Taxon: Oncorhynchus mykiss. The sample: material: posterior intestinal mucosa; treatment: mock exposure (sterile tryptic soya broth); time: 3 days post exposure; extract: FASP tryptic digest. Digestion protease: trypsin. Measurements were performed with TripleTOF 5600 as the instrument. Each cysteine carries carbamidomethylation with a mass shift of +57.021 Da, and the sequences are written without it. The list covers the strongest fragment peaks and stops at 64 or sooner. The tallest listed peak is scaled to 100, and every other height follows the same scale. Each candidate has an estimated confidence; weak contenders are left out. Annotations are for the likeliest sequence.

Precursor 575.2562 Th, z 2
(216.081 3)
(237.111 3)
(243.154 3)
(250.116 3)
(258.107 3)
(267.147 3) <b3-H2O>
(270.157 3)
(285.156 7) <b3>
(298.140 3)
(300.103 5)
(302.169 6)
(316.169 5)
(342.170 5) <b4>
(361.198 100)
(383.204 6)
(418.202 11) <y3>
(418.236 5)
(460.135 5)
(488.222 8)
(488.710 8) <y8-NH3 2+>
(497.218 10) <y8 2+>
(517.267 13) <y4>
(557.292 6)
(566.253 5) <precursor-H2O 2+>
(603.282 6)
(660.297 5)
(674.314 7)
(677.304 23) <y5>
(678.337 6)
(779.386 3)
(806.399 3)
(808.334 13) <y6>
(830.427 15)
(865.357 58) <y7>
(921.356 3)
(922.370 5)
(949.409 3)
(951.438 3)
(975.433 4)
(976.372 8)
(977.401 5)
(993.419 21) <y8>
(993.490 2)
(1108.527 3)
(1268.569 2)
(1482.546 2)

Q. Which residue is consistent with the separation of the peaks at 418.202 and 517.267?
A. Between the peaks lies a gap of 99.065, matching valine (V), for which the residue mass is 99.068.

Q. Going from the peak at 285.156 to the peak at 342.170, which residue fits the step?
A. Measured gap 57.014 versus residue mass 57.021: a match to glycine (G).

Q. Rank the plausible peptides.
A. {"GVQGMCVNER": "fairly confident"}

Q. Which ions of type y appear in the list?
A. y3, y4, y5, y6, y7 and y8.